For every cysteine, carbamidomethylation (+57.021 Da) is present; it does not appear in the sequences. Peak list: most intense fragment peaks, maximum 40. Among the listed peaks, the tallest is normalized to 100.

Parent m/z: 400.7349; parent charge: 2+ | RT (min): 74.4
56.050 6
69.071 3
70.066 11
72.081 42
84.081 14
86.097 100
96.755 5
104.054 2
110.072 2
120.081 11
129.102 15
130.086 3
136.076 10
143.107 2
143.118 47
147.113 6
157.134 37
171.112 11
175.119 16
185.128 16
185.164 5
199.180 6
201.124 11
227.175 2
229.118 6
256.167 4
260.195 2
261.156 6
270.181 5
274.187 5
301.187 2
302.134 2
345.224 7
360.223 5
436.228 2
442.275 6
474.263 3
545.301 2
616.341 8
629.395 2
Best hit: ALAAEGLR
Est. probability: 95%
Formula: C34H61N11O11
Source protein: Signal recognition particle subunit SRP72 (TRIADDRAFT_58632, B3S385)
Observed mass: 799.455 Da
Ions assigned:
56.050 6 unassigned
69.071 3 unassigned
70.066 11 unassigned
72.081 42 unassigned
84.081 14 unassigned
86.097 100 L/I immonium
96.755 5 unassigned
104.054 2 unassigned
110.072 2 unassigned
120.081 11 unassigned
129.102 15 unassigned
130.086 3 unassigned
136.076 10 unassigned
143.107 2 unassigned
143.118 47 internal GL-CO
147.113 6 unassigned
157.134 37 a2
171.112 11 internal GL
175.119 16 y1
185.128 16 b2
185.164 5 unassigned
199.180 6 unassigned
201.124 11 unassigned
227.175 2 unassigned
229.118 6 unassigned
256.167 4 b3
260.195 2 unassigned
261.156 6 unassigned
270.181 5 unassigned
274.187 5 unassigned
301.187 2 unassigned
302.134 2 unassigned
345.224 7 y3
360.223 5 unassigned
436.228 2 unassigned
442.275 6 unassigned
474.263 3 y4
545.301 2 y5
616.341 8 y6
629.395 2 unassigned

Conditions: The sample is from Trichoplax sp. H2. Sample conditions: material: whole animals. Peptides were generated by digestion with trypsin. Instrument: Q Exactive; fragmentation: HCD.